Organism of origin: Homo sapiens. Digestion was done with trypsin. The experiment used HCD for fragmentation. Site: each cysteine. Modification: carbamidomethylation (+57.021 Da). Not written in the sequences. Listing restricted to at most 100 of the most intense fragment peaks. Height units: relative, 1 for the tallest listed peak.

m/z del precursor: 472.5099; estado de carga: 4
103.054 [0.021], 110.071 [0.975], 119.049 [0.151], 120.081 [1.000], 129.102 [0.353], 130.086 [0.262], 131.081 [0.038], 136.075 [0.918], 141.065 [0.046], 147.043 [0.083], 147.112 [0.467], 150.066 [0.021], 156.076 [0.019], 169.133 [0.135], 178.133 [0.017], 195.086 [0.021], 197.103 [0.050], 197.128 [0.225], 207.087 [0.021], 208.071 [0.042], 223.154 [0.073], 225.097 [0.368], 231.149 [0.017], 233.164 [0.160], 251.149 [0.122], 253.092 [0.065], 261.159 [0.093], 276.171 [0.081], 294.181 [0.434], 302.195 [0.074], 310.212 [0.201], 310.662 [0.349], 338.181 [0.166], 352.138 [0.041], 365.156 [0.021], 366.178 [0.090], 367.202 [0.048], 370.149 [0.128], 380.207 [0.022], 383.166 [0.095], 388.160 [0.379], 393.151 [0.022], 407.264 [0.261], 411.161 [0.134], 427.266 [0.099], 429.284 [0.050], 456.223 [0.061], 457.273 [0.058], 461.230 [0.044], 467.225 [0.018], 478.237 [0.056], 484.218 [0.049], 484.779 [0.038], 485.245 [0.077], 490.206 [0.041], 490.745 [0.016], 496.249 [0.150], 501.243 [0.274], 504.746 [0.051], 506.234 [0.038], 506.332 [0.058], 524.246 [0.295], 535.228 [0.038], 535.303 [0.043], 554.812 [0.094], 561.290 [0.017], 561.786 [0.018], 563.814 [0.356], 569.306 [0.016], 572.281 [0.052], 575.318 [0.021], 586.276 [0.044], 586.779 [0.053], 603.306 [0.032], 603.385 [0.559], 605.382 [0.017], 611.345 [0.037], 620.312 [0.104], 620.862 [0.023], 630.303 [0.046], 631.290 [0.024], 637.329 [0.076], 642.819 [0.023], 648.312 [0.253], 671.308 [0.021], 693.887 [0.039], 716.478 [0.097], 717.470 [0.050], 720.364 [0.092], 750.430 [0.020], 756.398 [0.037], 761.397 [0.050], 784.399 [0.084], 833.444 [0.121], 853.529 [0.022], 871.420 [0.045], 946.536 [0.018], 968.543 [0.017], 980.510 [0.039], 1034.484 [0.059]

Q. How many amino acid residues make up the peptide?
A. Residue count: 16.

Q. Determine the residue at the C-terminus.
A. The residue is lysine (K).

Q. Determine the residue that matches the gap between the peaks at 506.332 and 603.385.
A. Peak-to-peak difference 97.053; matches proline (P), residue mass 97.053.

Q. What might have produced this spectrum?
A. YSHLFIGTDHLPVLFK, firm, 99%

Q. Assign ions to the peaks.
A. 110.07 is H immonium; 120.08 is F immonium; 129.10 is y1-H2O; 130.09 is y1-NH3; 136.08 is Y immonium; 147.11 is y1; 169.13 is internal PV-CO; 197.10 is internal SH-CO; 197.13 is internal PV; 207.09 is internal SH-H2O; 223.15 is internal HL-CO; 225.10 is internal SH; 233.16 is internal LF-CO; 251.15 is internal HL; 253.09 is internal DH; 261.16 is internal LF; 276.17 is y2-H2O; 294.18 is y2; 302.20 is y5++; 310.21 is internal LPV; 338.18 is internal SHL; 366.18 is internal DHL; 370.15 is b3-H2O; 388.16 is b3; 407.26 is y3; 411.16 is internal GTDH; 427.27 is y7++; 461.23 is b12+++; 467.23 is internal TDHL; 484.78 is y8++; 485.25 is internal SHLF; 501.24 is b4; 506.33 is y4; 535.30 is y9++; 554.81 is y10-H2O++; 563.81 is y10++; 575.32 is y15+++; 586.28 is b10++; 586.78 is b10++ iso1; 603.39 is y5; 611.35 is y11-H2O++; 620.31 is a5; 630.30 is b5-H2O; 642.82 is b11++; 648.31 is b5; 693.89 is y12++; 750.43 is y13++; 761.40 is b6; 853.53 is y7; 968.54 is y8; 1034.48 is b9